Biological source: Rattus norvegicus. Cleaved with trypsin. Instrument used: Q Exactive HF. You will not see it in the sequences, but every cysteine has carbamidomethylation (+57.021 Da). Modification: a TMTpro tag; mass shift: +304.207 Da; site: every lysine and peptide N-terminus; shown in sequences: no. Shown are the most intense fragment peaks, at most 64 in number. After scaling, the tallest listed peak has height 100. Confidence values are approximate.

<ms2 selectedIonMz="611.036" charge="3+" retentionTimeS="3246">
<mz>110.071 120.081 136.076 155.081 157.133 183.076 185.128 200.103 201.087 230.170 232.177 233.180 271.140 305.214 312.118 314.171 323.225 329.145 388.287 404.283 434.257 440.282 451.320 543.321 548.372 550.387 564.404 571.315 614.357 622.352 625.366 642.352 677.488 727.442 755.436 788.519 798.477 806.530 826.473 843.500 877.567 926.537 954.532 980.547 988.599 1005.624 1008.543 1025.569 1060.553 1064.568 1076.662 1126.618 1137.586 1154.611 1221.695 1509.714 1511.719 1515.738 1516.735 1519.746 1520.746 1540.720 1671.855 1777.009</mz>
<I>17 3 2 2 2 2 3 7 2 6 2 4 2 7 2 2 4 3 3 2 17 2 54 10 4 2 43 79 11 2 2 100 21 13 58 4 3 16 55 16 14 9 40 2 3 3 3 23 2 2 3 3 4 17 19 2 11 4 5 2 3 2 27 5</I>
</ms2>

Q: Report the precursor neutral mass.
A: Taking the proton mass 1.00728 off the m/z and then multiplying by 3 gives 1830.086 Da.

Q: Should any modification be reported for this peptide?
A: No, none.

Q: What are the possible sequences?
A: EHALAQAELLK
Probability correct: 0.99

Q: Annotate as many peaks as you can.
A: [(110.071, "H immonium"), (157.133, "internal AL-28"), (183.076, "internal AE-18"), (185.128, "internal AL"), (200.103, "internal AQ"), (201.087, "internal AE"), (271.140, "internal AQA"), (305.214, "tag ion"), (314.171, "internal AEL"), (329.145, "internal QAE"), (434.257, "b1"), (451.320, "y1"), (543.321, "a2"), (564.404, "y2"), (571.315, "b2"), (614.357, "a3"), (642.352, "b3"), (677.488, "y3"), (727.442, "a4"), (755.436, "b4"), (788.519, "y4-18"), (798.477, "a5"), (806.530, "y4"), (826.473, "b5"), (877.567, "y5"), (926.537, "a6"), (954.532, "b6"), (988.599, "y6-17"), (1005.624, "y6"), (1008.543, "b7-17"), (1025.569, "b7"), (1076.662, "y7"), (1126.618, "a8"), (1137.586, "b8-17"), (1154.611, "b8")]

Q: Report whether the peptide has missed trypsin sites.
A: None present.

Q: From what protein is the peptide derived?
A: Secretory carrier-associated membrane protein 1 (Scamp1, P56603), residues 79 to 89.